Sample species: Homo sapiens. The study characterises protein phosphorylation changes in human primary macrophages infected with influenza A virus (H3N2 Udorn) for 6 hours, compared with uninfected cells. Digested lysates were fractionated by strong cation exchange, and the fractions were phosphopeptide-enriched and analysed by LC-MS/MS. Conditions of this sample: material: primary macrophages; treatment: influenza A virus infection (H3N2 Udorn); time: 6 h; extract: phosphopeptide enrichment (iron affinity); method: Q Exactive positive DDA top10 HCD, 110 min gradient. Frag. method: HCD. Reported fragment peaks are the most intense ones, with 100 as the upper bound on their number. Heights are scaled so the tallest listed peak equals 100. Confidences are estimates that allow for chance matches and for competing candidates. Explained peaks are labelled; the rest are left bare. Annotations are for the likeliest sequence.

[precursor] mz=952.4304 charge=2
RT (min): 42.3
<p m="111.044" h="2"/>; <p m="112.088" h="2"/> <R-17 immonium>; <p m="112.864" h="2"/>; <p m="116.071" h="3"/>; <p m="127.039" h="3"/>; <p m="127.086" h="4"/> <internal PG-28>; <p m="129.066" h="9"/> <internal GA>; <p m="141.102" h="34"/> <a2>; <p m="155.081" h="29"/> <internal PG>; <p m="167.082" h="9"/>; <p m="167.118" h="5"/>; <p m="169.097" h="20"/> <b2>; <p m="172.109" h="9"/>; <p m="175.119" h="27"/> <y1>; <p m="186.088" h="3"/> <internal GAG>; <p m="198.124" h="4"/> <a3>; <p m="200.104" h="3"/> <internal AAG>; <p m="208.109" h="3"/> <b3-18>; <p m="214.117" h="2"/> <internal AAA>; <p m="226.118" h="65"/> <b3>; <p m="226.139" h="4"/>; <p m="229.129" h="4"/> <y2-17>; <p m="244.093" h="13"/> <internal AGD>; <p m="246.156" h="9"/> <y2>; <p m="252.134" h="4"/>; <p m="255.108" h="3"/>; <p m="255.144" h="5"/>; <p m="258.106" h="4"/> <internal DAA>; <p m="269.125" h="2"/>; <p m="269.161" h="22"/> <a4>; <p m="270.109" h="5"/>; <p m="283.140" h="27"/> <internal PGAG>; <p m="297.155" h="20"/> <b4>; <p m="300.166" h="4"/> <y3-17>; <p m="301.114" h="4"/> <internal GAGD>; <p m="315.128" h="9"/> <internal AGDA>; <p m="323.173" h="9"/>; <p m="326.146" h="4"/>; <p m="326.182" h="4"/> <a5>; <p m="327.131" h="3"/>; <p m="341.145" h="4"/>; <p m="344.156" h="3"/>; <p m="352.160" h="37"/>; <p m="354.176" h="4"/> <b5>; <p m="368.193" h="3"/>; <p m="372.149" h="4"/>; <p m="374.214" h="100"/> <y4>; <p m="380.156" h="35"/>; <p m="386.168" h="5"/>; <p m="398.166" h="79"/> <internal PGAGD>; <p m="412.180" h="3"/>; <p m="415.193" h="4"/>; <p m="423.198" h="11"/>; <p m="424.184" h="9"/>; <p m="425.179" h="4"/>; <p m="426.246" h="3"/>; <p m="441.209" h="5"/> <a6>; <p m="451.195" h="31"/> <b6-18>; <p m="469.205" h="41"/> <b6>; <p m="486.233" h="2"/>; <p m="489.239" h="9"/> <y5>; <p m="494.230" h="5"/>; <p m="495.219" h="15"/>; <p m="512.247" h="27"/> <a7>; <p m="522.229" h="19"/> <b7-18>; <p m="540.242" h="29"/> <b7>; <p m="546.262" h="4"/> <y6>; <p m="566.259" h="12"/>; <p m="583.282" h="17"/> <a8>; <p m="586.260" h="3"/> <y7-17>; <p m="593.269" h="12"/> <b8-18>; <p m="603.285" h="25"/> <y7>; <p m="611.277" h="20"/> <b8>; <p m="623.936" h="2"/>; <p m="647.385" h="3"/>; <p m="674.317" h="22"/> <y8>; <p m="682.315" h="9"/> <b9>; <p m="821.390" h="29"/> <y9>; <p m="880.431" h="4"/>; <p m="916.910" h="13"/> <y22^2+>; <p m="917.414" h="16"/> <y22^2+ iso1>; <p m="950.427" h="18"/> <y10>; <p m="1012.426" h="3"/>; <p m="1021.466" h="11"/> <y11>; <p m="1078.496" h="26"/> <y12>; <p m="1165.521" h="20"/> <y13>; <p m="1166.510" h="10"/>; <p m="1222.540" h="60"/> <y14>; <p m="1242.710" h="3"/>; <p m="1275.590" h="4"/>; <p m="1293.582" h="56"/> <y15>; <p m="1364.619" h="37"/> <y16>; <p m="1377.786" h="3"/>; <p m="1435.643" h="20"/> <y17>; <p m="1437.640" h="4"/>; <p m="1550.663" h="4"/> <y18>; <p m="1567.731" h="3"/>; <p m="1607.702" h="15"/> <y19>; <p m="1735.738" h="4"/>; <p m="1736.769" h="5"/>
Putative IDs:
  APGAGDAAAGSGAEFAGGDGAAR (0.99)
Elemental formula: C77H118N26O31
Precursor error: +0.3 ppm
Bond coverage: 21 of 22
Protein match: Long-chain fatty acid transport protein 3 (SLC27A3, Q5K4L6)
Residues the ladder does not order: G20-A21